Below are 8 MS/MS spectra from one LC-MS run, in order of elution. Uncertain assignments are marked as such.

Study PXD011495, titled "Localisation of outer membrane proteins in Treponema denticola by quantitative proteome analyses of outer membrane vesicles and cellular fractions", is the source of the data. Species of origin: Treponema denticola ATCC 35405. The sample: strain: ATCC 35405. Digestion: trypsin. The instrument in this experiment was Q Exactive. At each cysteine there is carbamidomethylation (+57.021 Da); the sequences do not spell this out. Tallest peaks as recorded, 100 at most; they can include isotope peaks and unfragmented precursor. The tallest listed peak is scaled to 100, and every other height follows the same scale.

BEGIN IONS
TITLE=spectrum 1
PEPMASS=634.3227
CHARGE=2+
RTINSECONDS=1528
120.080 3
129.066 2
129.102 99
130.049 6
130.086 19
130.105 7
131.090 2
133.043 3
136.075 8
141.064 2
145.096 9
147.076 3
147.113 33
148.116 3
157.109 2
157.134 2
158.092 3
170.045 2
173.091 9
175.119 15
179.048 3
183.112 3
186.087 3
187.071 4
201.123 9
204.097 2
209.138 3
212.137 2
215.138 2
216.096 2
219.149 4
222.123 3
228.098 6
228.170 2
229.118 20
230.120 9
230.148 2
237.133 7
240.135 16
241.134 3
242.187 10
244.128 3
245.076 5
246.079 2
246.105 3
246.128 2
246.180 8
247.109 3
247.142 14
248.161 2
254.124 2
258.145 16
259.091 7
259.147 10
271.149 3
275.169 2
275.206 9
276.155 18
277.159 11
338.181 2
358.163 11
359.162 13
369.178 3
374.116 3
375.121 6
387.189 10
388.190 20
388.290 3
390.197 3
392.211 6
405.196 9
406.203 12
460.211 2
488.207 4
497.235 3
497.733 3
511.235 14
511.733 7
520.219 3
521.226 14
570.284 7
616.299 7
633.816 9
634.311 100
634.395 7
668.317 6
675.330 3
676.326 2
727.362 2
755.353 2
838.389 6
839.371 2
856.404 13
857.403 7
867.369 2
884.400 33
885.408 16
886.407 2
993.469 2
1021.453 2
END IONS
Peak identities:
147.113 → y1 +K
246.180 → y2 +V
271.149 → b2 +RN
668.317 → b5 +PWN
755.353 → b6 +S
884.400 → b7 +E
1021.453 → b8 +H
511.235 → b8++
129.102 → y1-H2O
130.086 → y1-NH3
228.170 → y2-H2O
254.124 → b2-NH3
369.178 → b6-H2O++
867.369 → b7-NH3
727.362 → a6
856.404 → a7
633.816 → p++
130.105 → y1-H2O 13C
131.090 → y1-NH3 13C
148.116 → y1 13C
511.733 → b8++ 13C
857.403 → a7 13C
885.408 → b7 13C
886.407 → b7 13C2
Candidate sequences:
* RNPWNSEHVK via the M+1 peak [99%]
Formula: C55H83N19O16
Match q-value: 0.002
Measured neutral mass: 1266.631 Da (M+1 peak)

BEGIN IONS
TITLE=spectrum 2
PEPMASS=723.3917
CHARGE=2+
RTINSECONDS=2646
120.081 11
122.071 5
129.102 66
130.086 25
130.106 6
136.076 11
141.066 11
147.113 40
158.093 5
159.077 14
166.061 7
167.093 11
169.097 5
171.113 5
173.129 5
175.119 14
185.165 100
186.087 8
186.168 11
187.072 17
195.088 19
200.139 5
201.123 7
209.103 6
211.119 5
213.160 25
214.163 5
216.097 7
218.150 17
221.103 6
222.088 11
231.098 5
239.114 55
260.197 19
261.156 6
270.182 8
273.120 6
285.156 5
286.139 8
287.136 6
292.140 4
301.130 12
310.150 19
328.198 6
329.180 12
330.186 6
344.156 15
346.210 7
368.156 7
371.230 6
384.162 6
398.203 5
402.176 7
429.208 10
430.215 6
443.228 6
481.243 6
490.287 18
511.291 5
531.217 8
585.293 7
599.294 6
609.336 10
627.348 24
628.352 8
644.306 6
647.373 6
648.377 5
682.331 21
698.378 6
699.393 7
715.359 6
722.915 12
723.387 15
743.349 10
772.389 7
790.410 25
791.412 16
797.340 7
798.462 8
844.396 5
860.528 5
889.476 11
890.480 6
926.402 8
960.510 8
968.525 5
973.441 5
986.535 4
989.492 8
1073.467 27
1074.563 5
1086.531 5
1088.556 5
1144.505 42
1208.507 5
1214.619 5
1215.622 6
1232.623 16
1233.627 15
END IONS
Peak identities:
147.113 → y1 +K
260.197 → y2 +L
490.287 → y4 +TE
627.348 → y5 +H
790.410 → y6 +Y
889.476 → y7 +V
960.510 → y8 +A
1074.563 → y9 +N
1232.623 → y11 +GT
213.160 → b2 +VI
270.182 → b3 +G
371.230 → b4 +T
129.102 → y1-H2O
130.086 → y1-NH3
609.336 → y5-H2O
1214.619 → y11-H2O
185.165 → a2
273.120 → internal GTN
285.156 → internal NAV
287.136 → internal TNA
344.156 → internal GTNA
368.156 → internal HTE
402.176 → internal YHT
481.243 → internal HTEL
531.217 → internal YHTE
136.076 → imm. Y
130.106 → y1-H2O 13C
186.168 → a2 13C
214.163 → b2 13C
628.352 → y5 13C
791.412 → y6 13C
890.480 → y7 13C
1215.622 → y11-H2O 13C
1233.627 → y11 13C
Candidate sequences:
* VIGTNAVYHTELK via the M+1 peak [99%]
Formula: C65H105N17O20
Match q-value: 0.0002
Measured neutral mass: 1444.769 Da (M+1 peak)

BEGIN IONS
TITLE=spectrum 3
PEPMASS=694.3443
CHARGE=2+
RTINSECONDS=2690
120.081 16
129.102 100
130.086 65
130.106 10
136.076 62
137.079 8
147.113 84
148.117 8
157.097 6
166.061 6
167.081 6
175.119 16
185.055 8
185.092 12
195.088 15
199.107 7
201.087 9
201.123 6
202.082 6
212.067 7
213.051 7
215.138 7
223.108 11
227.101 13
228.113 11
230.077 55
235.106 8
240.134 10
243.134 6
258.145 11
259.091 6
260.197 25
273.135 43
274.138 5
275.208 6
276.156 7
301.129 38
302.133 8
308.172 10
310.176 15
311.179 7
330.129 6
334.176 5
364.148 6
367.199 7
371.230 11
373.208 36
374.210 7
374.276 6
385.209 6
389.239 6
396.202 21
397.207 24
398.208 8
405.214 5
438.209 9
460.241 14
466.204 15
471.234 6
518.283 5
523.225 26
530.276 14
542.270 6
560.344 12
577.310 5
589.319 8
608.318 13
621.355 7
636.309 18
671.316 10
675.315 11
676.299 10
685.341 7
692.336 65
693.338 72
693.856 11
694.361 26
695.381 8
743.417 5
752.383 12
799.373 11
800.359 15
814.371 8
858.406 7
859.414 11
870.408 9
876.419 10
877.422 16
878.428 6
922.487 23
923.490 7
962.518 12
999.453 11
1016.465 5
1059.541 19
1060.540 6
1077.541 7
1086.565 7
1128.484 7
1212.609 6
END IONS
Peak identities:
147.113 → y1 +K
260.197 → y2 +L
389.239 → y3 +E
518.283 → y4 +E
589.319 → y5 +A
752.383 → y6 +Y
922.487 → y8 +GI
1059.541 → y9 +H
530.276 → y9++
230.077 → b2 +NN[+0.9840]
466.204 → b4 +VH
523.225 → b5 +G
636.309 → b6 +I
799.373 → b7 +Y
870.408 → b8 +A
999.453 → b9 +E
1128.484 → b10 +E
129.102 → y1-H2O
130.086 → y1-NH3
371.230 → y3-H2O
212.067 → b2-H2O
213.051 → b2-NH3
202.082 → a2
438.209 → a4
608.318 → a6
685.341 → p-H2O++
308.172 → internal HGI
330.129 → internal AEE
334.176 → internal GIY
364.148 → internal YAE
405.214 → internal GIYA
471.234 → internal HGIY
136.076 → imm. Y
130.106 → y1-H2O 13C
137.079 → imm. Y 13C
148.117 → y1 13C
923.490 → y8 13C
1060.540 → y9 13C
Candidate sequences:
* NN[+0.9840]VHGIYAEELK [50%]
* N[+0.9840]NVHGIYAEELK [45%]
Localization is not certain.
Measured neutral mass: 1386.674 Da

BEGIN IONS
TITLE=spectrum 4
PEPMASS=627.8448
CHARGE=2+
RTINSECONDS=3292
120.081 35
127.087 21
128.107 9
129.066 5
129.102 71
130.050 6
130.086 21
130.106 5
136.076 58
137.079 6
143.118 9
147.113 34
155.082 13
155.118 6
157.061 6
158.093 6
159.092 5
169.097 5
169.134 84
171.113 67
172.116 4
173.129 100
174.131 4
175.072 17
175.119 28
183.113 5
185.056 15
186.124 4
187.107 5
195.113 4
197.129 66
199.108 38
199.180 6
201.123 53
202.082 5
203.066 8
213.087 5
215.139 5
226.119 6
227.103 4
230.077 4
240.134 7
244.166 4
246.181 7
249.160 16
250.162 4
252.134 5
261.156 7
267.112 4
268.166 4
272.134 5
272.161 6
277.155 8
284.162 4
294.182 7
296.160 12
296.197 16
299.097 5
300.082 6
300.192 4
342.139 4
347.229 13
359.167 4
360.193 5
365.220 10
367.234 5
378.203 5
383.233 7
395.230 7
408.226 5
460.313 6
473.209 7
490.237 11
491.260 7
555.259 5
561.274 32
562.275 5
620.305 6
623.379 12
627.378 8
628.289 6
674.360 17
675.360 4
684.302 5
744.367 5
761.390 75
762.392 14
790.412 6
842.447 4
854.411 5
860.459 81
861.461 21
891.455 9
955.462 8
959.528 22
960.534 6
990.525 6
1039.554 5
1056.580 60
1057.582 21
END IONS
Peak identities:
175.119 → y1 +R
490.237 → y4 +NSN
561.274 → y5 +A
674.360 → y6 +I
761.390 → y7 +S
860.459 → y8 +V
959.528 → y9 +V
1056.580 → y10 +P
199.108 → b2 +[+26.0157]-TA
296.160 → b3 +P
395.230 → b4 +V
158.093 → y1-NH3
272.134 → y2-NH3
359.167 → y3-NH3
473.209 → y4-NH3
744.367 → y7-NH3
842.447 → y8-H2O
1039.554 → y10-NH3
171.113 → a2
268.166 → a3
367.234 → a4
272.161 → internal SIA
296.197 → internal PVV
300.192 → internal VSI
172.116 → a2 13C
562.275 → y5 13C
675.360 → y6 13C
762.392 → y7 13C
861.461 → y8 13C
960.534 → y9 13C
1057.582 → y10 13C
Candidate sequences:
* [+26.0157]-TAPVVSIANSNR [85%]
* none of these [15%]
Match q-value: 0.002
Measured neutral mass: 1253.675 Da

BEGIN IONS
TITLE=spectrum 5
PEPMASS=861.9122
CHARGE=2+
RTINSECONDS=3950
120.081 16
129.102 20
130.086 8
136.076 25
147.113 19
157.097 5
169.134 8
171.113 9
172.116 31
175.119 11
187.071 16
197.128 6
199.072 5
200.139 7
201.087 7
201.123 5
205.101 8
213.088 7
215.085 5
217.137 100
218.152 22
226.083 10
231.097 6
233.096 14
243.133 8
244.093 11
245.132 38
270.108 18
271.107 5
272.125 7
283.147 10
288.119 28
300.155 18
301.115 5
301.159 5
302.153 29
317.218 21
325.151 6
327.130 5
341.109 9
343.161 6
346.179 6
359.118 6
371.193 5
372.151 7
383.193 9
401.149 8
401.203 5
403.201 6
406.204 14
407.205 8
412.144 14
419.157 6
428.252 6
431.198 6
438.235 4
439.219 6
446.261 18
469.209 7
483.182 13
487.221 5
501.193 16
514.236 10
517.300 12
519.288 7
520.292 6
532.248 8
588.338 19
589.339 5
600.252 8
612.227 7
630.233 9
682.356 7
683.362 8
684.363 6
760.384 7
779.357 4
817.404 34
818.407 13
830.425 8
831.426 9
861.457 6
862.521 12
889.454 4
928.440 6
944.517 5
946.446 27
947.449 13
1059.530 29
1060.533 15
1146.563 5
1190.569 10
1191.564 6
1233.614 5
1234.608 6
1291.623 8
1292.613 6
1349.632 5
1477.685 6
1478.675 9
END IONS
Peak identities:
147.113 → y1 +K
218.152 → y2 +A
317.218 → y3 +V
446.261 → y4 +E
517.300 → y5 +A
588.338 → y6 +A
760.384 → y8 +GD
817.404 → y9 +G
946.446 → y10 +E
1059.530 → y11 +L
1190.569 → y12 +M
1291.623 → y13 +T
1477.685 → y15 +GE
245.132 → b2 +ML
302.153 → b3 +G
431.198 → b4 +E
532.248 → b5 +T
129.102 → y1-H2O
130.086 → y1-NH3
200.139 → y2-H2O
201.123 → y2-NH3
428.252 → y4-H2O
928.440 → y10-H2O
514.236 → b5-H2O
217.137 → a2
403.201 → a4
171.113 → internal LG
187.071 → internal GE
201.087 → internal AE
205.101 → internal TM-CO
213.088 → internal ET-H2O
215.085 → internal TM-H2O
226.083 → internal EGG-H2O
231.097 → internal ET
233.096 → internal TM
243.133 → internal LE
244.093 → internal EGG
270.108 → internal GET-H2O
272.125 → internal AAE
288.119 → internal GET
300.155 → internal LGE
301.115 → internal GGDA
346.179 → internal TML
359.118 → internal EGGD
371.193 → internal AAEV
401.203 → internal LGET
419.157 → internal GETM
301.159 → internal LGE 13C
589.339 → y6 13C
818.407 → y9 13C
947.449 → y10 13C
1060.533 → y11 13C
1191.564 → y12 13C
Candidate sequences:
* MLGETMLEGGDAAEVAK via the M+1 peak [99%]
Formula: C71H120N18O27S2
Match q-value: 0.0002
Measured neutral mass: 1721.810 Da (M+1 peak)

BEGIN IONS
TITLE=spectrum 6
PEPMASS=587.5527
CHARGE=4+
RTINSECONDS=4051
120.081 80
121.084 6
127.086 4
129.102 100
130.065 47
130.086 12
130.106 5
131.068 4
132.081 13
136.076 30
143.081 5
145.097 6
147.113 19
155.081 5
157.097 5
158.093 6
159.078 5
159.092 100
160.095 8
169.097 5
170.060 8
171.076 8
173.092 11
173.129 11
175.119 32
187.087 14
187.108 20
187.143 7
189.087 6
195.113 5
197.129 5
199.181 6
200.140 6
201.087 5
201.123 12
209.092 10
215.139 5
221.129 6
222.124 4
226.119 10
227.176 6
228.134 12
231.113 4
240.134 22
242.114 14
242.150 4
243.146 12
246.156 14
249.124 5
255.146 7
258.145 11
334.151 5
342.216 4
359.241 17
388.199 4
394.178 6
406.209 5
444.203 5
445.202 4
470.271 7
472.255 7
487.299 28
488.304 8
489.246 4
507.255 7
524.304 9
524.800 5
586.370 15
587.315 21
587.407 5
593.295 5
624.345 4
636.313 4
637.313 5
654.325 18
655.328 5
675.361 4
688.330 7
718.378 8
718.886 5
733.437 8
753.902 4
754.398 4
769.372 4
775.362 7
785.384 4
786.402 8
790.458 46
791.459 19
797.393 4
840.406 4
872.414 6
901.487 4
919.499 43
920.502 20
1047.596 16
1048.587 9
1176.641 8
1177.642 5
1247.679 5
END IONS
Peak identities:
175.119 → y1 +R
246.156 → y2 +A
359.241 → y3 +I
487.299 → y4 +Q
733.437 → y6 +FV
790.458 → y7 +G
919.499 → y8 +E
1047.596 → y9 +K
524.304 → y9++
1176.641 → y10 +E
1247.679 → y11 +A
624.345 → y11++
718.378 → y13++ +ST
753.902 → y14++ +A
243.146 → b2 +NK
406.209 → b3 +Y
507.255 → b4 +T
654.325 → b5 +F
840.406 → b6 +W
158.093 → y1-NH3
342.216 → y3-NH3
470.271 → y4-NH3
901.487 → y8-H2O
226.119 → b2-NH3
388.199 → b3-H2O
489.246 → b4-H2O
636.313 → b5-H2O
145.097 → internal TA-CO
155.081 → internal TA-H2O
159.078 → internal AS
171.076 → internal ST-H2O
173.092 → internal TA
189.087 → internal ST
200.140 → internal VQ-CO
201.087 → internal AE
221.129 → internal TF-CO
228.134 → internal VQ
231.113 → internal TF-H2O
240.134 → internal EK-H2O
242.150 → internal QI
249.124 → internal TF
258.145 → internal EK
120.081 → imm. F
136.076 → imm. Y
159.092 → imm. W
121.084 → imm. F 13C
160.095 → imm. W 13C
488.304 → y4 13C
637.313 → b5-H2O 13C
655.328 → b5 13C
718.886 → y13++ 13C
754.398 → y14++ 13C
791.459 → y7 13C
920.502 → y8 13C
1177.642 → y10 13C
Candidate sequences:
* NKYTFWASTAEKEGFVQIAR via the M+1 peak [99%]
Formula: C108H160N28O31
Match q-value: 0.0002
Measured neutral mass: 2346.182 Da (M+1 peak)

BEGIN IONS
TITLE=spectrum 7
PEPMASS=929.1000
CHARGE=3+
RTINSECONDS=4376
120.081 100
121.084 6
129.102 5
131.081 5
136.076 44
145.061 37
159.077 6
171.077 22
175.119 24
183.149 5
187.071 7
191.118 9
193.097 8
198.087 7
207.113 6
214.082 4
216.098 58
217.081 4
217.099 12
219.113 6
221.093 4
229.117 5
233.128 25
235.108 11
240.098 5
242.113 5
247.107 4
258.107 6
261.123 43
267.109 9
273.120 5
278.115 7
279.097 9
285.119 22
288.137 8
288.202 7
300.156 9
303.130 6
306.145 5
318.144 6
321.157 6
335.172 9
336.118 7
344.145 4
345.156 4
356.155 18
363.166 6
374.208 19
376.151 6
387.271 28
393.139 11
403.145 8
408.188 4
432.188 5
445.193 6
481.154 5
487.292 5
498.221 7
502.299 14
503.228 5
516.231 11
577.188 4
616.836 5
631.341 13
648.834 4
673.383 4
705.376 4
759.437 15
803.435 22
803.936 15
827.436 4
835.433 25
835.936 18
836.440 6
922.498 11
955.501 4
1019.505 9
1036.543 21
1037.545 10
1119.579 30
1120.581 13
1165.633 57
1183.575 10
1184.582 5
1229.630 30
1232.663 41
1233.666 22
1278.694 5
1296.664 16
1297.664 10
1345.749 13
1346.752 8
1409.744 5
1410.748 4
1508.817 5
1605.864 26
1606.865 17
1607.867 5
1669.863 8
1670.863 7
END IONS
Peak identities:
175.119 → y1 +R
288.202 → y2 +I
387.271 → y3 +V
502.299 → y4 +D
631.341 → y5 +E
759.437 → y6 +K
922.498 → y7 +Y
1036.543 → y8 +N
1183.575 → y9 +M[+15.9949]
1296.664 → y10 +L
648.834 → y10++
1409.744 → y11 +I
705.376 → y11++
1669.863 → y13 +PY
835.433 → y13++
145.061 → b2 +SG
216.098 → b3 +A
363.166 → b4 +F
1119.579 → y9-CH4SO
1232.663 → y10-CH4SO
616.836 → y10-CH4SO++
1345.749 → y11-CH4SO
1508.817 → y12-CH4SO
1605.864 → y13-CH4SO
803.435 → y13-CH4SO++
198.087 → b3-H2O
345.156 → b4-H2O
432.188 → b5-H2O
503.228 → b6-H2O
335.172 → a4
131.081 → internal SA-CO
159.077 → internal SA
191.118 → internal AF-CO
193.097 → internal GY-CO
207.113 → internal FS-CO
217.099 → internal FS-H2O
219.113 → internal AF
221.093 → internal GY
233.128 → internal PY-CO
235.108 → internal FS
261.123 → internal PY
273.120 → internal SAGG
278.115 → internal NY
279.097 → internal YD
306.145 → internal AFS
336.118 → internal GYD
344.145 → internal EDV
374.208 → internal PYI
376.151 → internal DPY
393.139 → internal GGYD
481.154 → internal YDSD
487.292 → internal PYIL
120.081 → imm. F
136.076 → imm. Y
121.084 → imm. F 13C
803.936 → y13-CH4SO++ 13C
835.936 → y13++ 13C
836.440 → y13++ 13C2
1037.545 → y8 13C
1120.581 → y9-CH4SO 13C
1184.582 → y9 13C
1233.666 → y10-CH4SO 13C
1297.664 → y10 13C
1346.752 → y11-CH4SO 13C
1410.748 → y11 13C
1606.865 → y13-CH4SO 13C
1607.867 → y13-CH4SO 13C2
1670.863 → y13 13C
Candidate sequences:
* SGAFSAGGYDSDPYILM[+15.9949]NYKEDVIR via the M+1 peak [99%]
Formula: C123H182N30O42S
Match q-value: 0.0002
Measured neutral mass: 2784.278 Da (M+1 peak)

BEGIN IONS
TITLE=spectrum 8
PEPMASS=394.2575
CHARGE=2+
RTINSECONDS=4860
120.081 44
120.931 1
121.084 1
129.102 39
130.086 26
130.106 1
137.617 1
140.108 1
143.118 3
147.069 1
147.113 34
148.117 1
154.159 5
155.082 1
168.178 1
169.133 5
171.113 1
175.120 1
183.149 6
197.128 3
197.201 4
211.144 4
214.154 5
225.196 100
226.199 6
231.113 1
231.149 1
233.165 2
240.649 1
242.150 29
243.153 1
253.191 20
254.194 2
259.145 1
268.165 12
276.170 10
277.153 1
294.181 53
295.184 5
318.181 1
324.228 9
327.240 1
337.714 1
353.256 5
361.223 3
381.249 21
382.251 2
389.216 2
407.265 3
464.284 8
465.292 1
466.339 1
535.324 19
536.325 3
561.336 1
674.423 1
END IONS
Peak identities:
147.113 → y1 +K
294.181 → y2 +F
407.265 → y3 +I
464.284 → y4 +G
535.324 → y5 +A
268.165 → y5++
140.108 → b1 +[+26.0157]-L
253.191 → b2 +L
324.228 → b3 +A
381.249 → b4 +G
129.102 → y1-H2O
130.086 → y1-NH3
276.170 → y2-H2O
277.153 → y2-NH3
225.196 → a2
353.256 → a4
143.118 → internal GI-CO
171.113 → internal GI
242.150 → internal LAG
318.181 → internal GIF
389.216 → internal AGIF
120.081 → imm. F
121.084 → imm. F 13C
130.106 → y1-H2O 13C
148.117 → y1 13C
226.199 → a2 13C
243.153 → internal LAG 13C
254.194 → b2 13C
295.184 → y2 13C
382.251 → b4 13C
465.292 → y4 13C
536.325 → y5 13C
Candidate sequences:
* [+26.0157]-LLAGIFK [90%]
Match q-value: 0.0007
Measured neutral mass: 786.500 Da